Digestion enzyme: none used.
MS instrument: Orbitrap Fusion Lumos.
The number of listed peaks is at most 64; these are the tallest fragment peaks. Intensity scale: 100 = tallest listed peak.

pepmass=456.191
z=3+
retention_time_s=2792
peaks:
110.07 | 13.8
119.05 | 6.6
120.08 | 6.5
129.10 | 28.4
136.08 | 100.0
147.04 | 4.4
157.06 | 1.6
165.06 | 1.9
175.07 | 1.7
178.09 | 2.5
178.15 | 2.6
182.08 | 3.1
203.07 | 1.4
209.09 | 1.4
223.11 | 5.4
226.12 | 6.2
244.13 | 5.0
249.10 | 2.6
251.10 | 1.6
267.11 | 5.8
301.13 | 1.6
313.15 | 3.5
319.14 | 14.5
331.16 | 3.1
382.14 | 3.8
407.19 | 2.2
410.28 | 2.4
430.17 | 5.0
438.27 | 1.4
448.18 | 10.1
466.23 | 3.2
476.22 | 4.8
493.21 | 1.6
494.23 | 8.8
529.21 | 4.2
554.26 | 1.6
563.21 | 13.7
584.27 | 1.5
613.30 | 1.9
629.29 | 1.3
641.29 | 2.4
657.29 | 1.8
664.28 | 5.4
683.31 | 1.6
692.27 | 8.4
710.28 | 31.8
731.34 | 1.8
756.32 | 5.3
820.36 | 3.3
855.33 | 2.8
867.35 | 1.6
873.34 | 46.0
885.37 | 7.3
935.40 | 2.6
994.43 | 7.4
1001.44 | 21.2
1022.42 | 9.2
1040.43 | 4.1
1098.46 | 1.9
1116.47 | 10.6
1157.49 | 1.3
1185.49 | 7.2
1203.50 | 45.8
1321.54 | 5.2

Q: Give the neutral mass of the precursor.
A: Result 1365.551 Da; calc: (m/z − 1.00728) × 3.

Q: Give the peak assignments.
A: 182.08 y1, 319.14 y2, 448.18 y3, 563.21 y4, 710.28 y5, 873.34 y6, 1001.44 y7, 1116.47 y8, 1203.50 y9, 251.10 b2, 494.23 b4, 657.29 b5, 1185.49 b9, 301.13 y2-H2O, 430.17 y3-H2O, 692.27 y5-H2O, 855.33 y6-H2O, 1098.46 y8-H2O, 476.22 b4-H2O, 223.11 a2, 466.23 a4, 629.29 a5, 1157.49 a9, 175.07 int(SD-CO), 203.07 int(SD), 244.13 int(DK), 249.10 int(EH-H2O), 267.11 int(EH), 313.15 int(SDK-H2O), 331.16 int(SDK), 382.14 int(DEH), 407.19 int(DKY), 529.21 int(FDEH), 554.26 int(DKYF), 110.07 immonium H, 120.08 immonium F, 136.08 immonium Y

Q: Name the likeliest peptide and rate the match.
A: YSDKYFDEHY - confident